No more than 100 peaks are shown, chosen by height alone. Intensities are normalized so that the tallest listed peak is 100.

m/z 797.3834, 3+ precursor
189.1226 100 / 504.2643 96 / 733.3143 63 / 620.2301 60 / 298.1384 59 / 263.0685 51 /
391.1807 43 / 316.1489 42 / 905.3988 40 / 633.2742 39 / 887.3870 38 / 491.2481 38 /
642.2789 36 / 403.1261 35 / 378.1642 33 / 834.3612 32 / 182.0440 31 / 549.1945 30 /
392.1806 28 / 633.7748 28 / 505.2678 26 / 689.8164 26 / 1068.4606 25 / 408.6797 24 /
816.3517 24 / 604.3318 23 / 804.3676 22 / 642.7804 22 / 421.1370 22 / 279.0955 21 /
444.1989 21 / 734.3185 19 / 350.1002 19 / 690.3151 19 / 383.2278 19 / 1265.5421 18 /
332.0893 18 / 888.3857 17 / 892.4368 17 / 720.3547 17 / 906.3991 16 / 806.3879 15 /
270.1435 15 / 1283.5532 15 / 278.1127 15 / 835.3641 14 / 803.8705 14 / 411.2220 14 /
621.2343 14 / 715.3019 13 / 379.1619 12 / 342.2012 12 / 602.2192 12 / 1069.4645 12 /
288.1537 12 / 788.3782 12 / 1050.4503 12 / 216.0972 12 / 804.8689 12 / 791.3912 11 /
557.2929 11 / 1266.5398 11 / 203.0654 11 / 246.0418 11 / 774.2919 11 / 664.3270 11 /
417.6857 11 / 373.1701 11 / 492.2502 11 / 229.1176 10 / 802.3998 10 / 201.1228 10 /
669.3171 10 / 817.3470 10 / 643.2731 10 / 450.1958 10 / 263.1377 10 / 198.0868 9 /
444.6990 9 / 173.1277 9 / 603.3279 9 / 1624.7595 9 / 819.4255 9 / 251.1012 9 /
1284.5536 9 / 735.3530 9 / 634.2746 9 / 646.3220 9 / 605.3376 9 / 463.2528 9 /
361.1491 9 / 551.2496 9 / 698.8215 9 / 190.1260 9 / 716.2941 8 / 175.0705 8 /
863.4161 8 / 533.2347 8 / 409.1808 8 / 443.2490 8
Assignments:
| m/z | ion |
|---|---|
| 189.1226 | y(2) |
| 504.2643 | y(5) |
| 733.3143 | b(7) |
| 620.2301 | b(6) |
| 298.1384 | internal-IN[+0.9840]S-H2O |
| 263.0685 | b(2) |
| 391.1807 | y(4) |
| 316.1489 | internal-IN[+0.9840]S |
| 905.3988 | b(9) |
| 887.3870 | b(9)-H2O |
| 491.2481 | internal-LDYV |
| 403.1261 | b(4)-H2O |
| 378.1642 | internal-DYV |
| 834.3612 | b(8) |
| 549.1945 | b(5) |
| 392.1806 | internal-LDY |
| 505.2678 | y(5) isotope |
| 1068.4606 | b(10) |
| 816.3517 | b(8)-H2O |
| 421.1370 | b(4) |
| 279.0955 | internal-DY |
| 734.3185 | b(7) isotope |
| 350.1002 | b(3) |
| 1265.5421 | b(12)-H2O |
| 332.0893 | b(3)-H2O |
| 888.3857 | b(9)-H2O isotope |
| 906.3991 | b(9) isotope |
| 1283.5532 | b(12) |
| 278.1127 | internal-YN |
| 835.3641 | b(8) isotope |
| 621.2343 | b(6) isotope |
| 715.3019 | b(7)-H2O |
| 379.1619 | internal-YNT |
| 342.2012 | internal-LLD |
| 602.2192 | b(6)-H2O |
| 1069.4645 | b(10) isotope |
| 1050.4503 | b(10)-H2O |
| 216.0972 | internal-NT |
| 1266.5398 | b(12)-H2O isotope |
| 203.0654 | internal-N[+0.9840]S |
| 373.1701 | y(4)-H2O |
| 492.2502 | internal-LDYV isotope |
| 229.1176 | internal-LD |
| 201.1228 | internal-SL |
| 669.3171 | b(7)-CH4SO |
| 450.1958 | internal-TAYN |
| 263.1377 | internal-YV |
| 198.0868 | internal-NT-H2O |
| 173.1277 | internal-SL-CO |
| 603.3279 | y(6) |
| 1624.7595 | b(15) |
| 251.1012 | internal-DY-CO |
| 1284.5536 | b(12) isotope |
| 361.1491 | internal-YNT-H2O |
| 190.1260 | y(2) isotope |
| 716.2941 | b(7)-NH3 |
| 175.0705 | internal-N[+0.9840]S-CO |
| 863.4161 | y(8)-H2O |
| 443.2490 | internal-TLLD |
Candidates, best first:
- DM[+15.9949]SAQALTAYNTLLDYVIN[+0.9840]SLG, probability 0.98
Calculated mass: 2389.1359 Da | Error: -3.2 ppm | Matched intensity: 68% | Order taken from the database: D1-M2, N11-T12, L13-D15, N19-S20, L21-G22

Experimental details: Experimental condition: organism: Synechococcus; treatment: cyanophage infection. Proteins were digested with trypsin. Mass spectrometer Q Exactive, fragmentation HCD.